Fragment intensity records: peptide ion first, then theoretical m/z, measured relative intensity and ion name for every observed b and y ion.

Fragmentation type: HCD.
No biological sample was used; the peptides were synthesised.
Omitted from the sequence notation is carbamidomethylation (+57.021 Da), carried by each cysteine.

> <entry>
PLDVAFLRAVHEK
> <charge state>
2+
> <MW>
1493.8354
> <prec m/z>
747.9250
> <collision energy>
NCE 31
#ProductMz	Height	Annotation
147.113	16	y1
211.144	31	b2
276.155	33	y2
326.171	100	b3
413.214	47	y3
425.239	28	b4
492.287	5	b9 2+
496.277	18	b5
512.283	9	y4
535.809	2	y9 2+
541.821	5	b10 2+
583.320	8	y5
585.343	35	y10 2+
610.351	34	b11 2+
642.857	25	y11 2+
643.345	26	b6
674.872	51	b12 2+
699.399	21	y12 2+
739.421	63	y6
756.429	2	b7
852.505	17	y7
912.530	6	b8
983.567	11	b9
999.573	36	y8
1070.611	47	y9
1082.636	45	b10
1169.679	19	y10
1219.695	27	b11
1284.706	36	y11
1348.737	6	b12
1397.790	8	y12

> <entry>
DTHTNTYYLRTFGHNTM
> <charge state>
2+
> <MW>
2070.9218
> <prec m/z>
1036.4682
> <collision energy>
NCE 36
#ProductMz	Height	Annotation
150.058	1	y1
217.082	3	b2
251.106	5	y2
354.141	100	b3
365.149	5	y3
455.188	52	b4
502.208	17	y4
555.249	2	b9 2+
559.229	15	y5
569.231	19	b5
670.279	15	b6
706.298	7	y6
752.356	1	y12 2+
757.357	1	b12 2+
785.868	6	b13 2+
807.345	6	y7
809.378	2	y13 2+
833.342	7	b7
854.397	16	b14 2+
859.901	5	y14 2+
911.419	20	b15 2+
928.431	12	y15 2+
961.943	6	b16 2+
963.447	22	y8
978.955	5	y16 2+
996.406	6	b8
1076.531	15	y9
1109.490	2	b9
1239.594	23	y10
1265.591	3	b10
1366.639	2	b11
1402.657	11	y11
1503.705	4	y12
1617.748	2	y13

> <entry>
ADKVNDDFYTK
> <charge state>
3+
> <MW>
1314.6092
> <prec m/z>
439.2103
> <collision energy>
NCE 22
#ProductMz	Height	Annotation
147.113	10	y1
187.071	12	b2
206.116	2	y3 2+
248.160	17	y2
264.642	3	b5 2+
279.650	9	y4 2+
315.166	2	b3
322.156	12	b6 2+
337.163	2	y5 2+
379.669	20	b7 2+
394.677	2	y6 2+
411.224	45	y3
414.235	6	b4
451.698	2	y7 2+
453.204	1	b8 2+
528.278	6	b5
558.292	41	y4
565.280	41	y9 2+
622.793	100	y10 2+
643.305	6	b6
673.319	15	y5
758.332	16	b7
788.346	7	y6
902.389	4	y7
905.400	2	b8
1001.457	4	y8

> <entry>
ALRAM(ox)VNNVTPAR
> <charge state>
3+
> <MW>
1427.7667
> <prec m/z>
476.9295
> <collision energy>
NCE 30
#ProductMz	Height	Annotation
172.108	9	y3 2+
175.119	17	y1
185.128	3	b2
222.632	2	y4 2+
246.156	3	y2
280.155	8	b5 2+
329.689	2	b6 2+
341.230	4	b3
343.209	66	y3
386.710	7	b7 2+
412.267	2	b4
443.732	16	b8 2+
444.257	100	y4
493.266	7	b9 2+
543.325	27	y5
543.790	1	b10 2+
559.302	24	b5
622.830	4	y11 2+
657.368	25	y6
658.370	22	b6
771.411	5	y7
772.413	16	b7
886.456	27	b8

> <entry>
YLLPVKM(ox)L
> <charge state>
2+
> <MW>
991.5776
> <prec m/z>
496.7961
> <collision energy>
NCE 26
#ProductMz	Height	Annotation
132.102	2	y1
277.155	85	b2
279.137	3	y2
302.180	10	y5 2+
358.722	17	y6 2+
390.239	10	b3
407.232	10	y3
506.301	3	y4
586.360	1	b5
603.353	100	y5
716.438	50	y6
829.522	4	y7
861.490	2	b7

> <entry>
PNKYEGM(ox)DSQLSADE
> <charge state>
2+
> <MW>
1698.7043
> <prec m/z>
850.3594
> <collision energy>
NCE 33
#ProductMz	Height	Annotation
148.060	32	y1
212.103	33	b2
263.087	100	y2
334.124	15	y3
340.198	32	b3
418.684	1	b7 2+
421.157	19	y4
476.197	10	b8 2+
503.261	27	b4
519.714	10	b9 2+
534.241	13	y5
583.743	21	b10 2+
632.304	27	b5
640.285	7	b11 2+
662.299	2	y6
683.801	6	b12 2+
689.325	6	b6
719.319	3	b13 2+
749.331	1	y7
776.833	6	b14 2+
836.361	8	b7
951.388	11	b8
1038.420	8	b9
1166.478	15	b10
1279.562	9	b11
1366.594	3	b12
1437.631	2	b13

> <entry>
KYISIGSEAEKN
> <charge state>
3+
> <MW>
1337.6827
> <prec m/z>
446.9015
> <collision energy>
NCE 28
#ProductMz	Height	Annotation
133.061	25	y1
231.121	10	y4 2+
261.156	52	y2
292.166	5	b2
295.643	3	y5 2+
303.186	2	b5 2+
331.697	5	b6 2+
339.159	14	y6 2+
367.669	5	y7 2+
375.213	3	b7 2+
390.198	35	y3
405.250	22	b3
424.211	2	y8 2+
461.235	100	y4
492.282	73	b4
590.278	29	y5
603.822	1	b11 2+
605.366	27	b5
662.387	25	b6
677.310	14	y6
734.332	26	y7
749.419	9	b7
878.462	7	b8
1078.542	1	b10

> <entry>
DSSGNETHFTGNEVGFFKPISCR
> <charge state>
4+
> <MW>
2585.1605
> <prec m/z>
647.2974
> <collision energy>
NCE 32
#ProductMz	Height	Annotation
175.119	5	y1
203.066	27	b2
316.663	8	y5 2+
380.710	10	y6 2+
422.182	6	y3
454.245	4	y7 2+
527.779	5	y8 2+
535.266	3	y4
556.289	25	y9 2+
605.824	14	y10 2+
632.318	100	y5
632.646	11	y16 3+
666.328	7	y17 3+
670.345	4	y11 2+
709.342	3	y18 3+
727.366	4	y12 2+
747.357	9	y19 3+
751.347	2	b21 3+
755.877	10	y13 2+
760.413	17	y6
766.364	29	y20 3+
795.374	43	y21 3+
806.401	17	y14 2+
824.385	3	y22 3+
879.935	16	y15 2+
907.482	13	y7
948.465	9	y16 2+
998.989	4	y17 2+
1054.550	4	y8
1111.572	16	y9
1210.640	2	y10

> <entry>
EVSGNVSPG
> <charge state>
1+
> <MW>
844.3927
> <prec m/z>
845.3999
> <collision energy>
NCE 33
#ProductMz	Height	Annotation
173.092	67	y2
229.118	25	b2
260.124	66	y3
316.150	25	b3
487.215	100	b5
586.283	82	b6
673.315	56	b7